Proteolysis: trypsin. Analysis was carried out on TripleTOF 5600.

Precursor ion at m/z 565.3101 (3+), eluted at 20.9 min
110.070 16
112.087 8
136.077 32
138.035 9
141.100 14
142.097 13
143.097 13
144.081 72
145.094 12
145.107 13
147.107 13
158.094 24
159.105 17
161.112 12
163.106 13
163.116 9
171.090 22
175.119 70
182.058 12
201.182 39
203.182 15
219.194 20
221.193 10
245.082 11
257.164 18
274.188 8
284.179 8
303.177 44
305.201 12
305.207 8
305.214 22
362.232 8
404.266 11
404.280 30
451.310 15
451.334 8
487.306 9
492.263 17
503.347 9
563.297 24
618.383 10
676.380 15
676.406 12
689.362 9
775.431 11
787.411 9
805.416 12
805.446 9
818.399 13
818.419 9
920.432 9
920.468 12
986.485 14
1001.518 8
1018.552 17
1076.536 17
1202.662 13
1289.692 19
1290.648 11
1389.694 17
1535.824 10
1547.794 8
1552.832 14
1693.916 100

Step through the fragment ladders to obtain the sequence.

The precursor, m/z 565.3101 with charge state 3+, has neutral mass 1692.908 Da.

y ions, from the C-terminus, starting at water plus a proton (19.018):
y1 175.119: +156.101 = R
y2 274.188: +99.069 = V
y4 492.263: +218.075 = a gap that fits A + M(+15.99), or M + S (order open)
y5 563.297: +71.034 = A
y6 676.380: +113.083 = L/I
y7 805.416: +129.036 = E
y9 1076.536: +271.120 = a gap that fits D + R (order open)
y11 1290.648: +214.112 = a gap that fits D + V, or L/I + T (order open)
Delta (MH+ - last y): 403.27 = V with the terminal +304.21

Reading the b ions from the N-terminus, with a proton (1.007) as the start:
b1 404.280: +403.273 = V with the terminal +304.21
b2 503.347: +99.067 = V
b3 618.383: +115.036 = D
b 1018.552: +400.169 = a gap, not read here
b 1202.662: +184.110 = a gap that fits A + L/I (order open)
b 1289.692: +87.030 = S
Step from the final b ion to the whole peptide (MH+ - H2O): 386.21 = a gap, not read here

Joining the ladders at b 1289.692 and y 274.188: 131.04 = M

Reading, N- to C-terminus: [iTRAQ8plex]-VVD[gap 271.120]ELASMVR (unresolved stretches are given as masses). L is written for L/I.

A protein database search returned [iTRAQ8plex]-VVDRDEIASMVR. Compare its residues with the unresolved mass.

271.120: RD, 271.128 by calculation
Its calculated mass is 1692.914 Da, and the precursor gives 1692.908.

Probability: 99%
Labelled peaks: 112.09 Imm-R-NH3 | 158.09 y1-NH3+ | 175.12 y1+ | 257.16 y2-NH3+ | 274.19 y2+ | 305.21 intact tag | 404.28 b1+ | 492.26 y4+ | 503.35 b2+ | 563.30 y5+ | 618.38 b3+ | 676.38 y6+ | 787.41 y7-H2O+ | 805.42 y7+ | 920.47 y8+ | 1001.52 b6-NH3+ | 1018.55 b6+ | 1076.54 y9+ | 1202.66 b8+ | 1289.69 b9+ | 1290.65 y11+ | 1693.92 prec+